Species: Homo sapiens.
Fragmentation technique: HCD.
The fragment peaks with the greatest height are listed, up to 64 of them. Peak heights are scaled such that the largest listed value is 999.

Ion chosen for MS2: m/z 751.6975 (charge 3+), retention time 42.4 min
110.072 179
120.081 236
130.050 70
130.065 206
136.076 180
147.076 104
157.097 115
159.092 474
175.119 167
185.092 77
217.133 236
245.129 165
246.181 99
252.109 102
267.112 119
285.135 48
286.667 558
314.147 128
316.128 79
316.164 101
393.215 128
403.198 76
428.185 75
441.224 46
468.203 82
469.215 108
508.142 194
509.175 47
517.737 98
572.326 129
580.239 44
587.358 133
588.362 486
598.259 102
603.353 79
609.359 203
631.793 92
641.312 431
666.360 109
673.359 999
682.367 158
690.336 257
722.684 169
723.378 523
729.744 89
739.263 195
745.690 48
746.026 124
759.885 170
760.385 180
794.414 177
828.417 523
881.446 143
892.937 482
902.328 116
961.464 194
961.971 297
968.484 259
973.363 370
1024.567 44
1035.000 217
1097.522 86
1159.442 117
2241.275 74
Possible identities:
#1 SPFHEHAEVVFTANDSGPRR (confidence 90%)
Molecular formula: C98H145N31O31
Precursor error: -0.7 ppm
Intensity explained: 42%
Bond coverage: 10 of 19
From protein: Transthyretin (TTR, P02766)
Location: 105-124
Organism: Homo sapiens
Stretches of unproven order: A7-E8, V10-D15, S16-R19
Ion assignments:
110.072 179 H immonium
120.081 236 F immonium
130.050 70 ?
130.065 206 ?
136.076 180 ?
147.076 104 ?
157.097 115 a2+
159.092 474 ?
175.119 167 y1+
185.092 77 b2+
217.133 236 ?
245.129 165 ?
246.181 99 ?
252.109 102 ?
267.112 119 ?
285.135 48 ?
286.667 558 y5++
314.147 128 b3-H2O+
316.128 79 ?
316.164 101 ?
393.215 128 ?
403.198 76 ?
428.185 75 ?
441.224 46 a4+
468.203 82 b8++
469.215 108 b4+
508.142 194 ?
509.175 47 ?
517.737 98 b9++
572.326 129 y5+
580.239 44 ?
587.358 133 ?
588.362 486 ?
598.259 102 b5+
603.353 79 ?
609.359 203 ?
631.793 92 ?
641.312 431 y17+++
666.360 109 ?
673.359 999 ?
682.367 158 ?
690.336 257 y18+++
722.684 169 y19+++
723.378 523 ?
729.744 89 ?
739.263 195 ?
745.690 48 parent-H2O+++
746.026 124 parent-NH3+++
759.885 170 y14++
760.385 180 y14++ iso1
794.414 177 ?
828.417 523 y15++
881.446 143 ?
892.937 482 y16++
902.328 116 ?
961.464 194 y17++
961.971 297 y17++ iso1
968.484 259 ?
973.363 370 ?
1024.567 44 ?
1035.000 217 y18++
1097.522 86 ?
1159.442 117 ?
2241.275 74 ?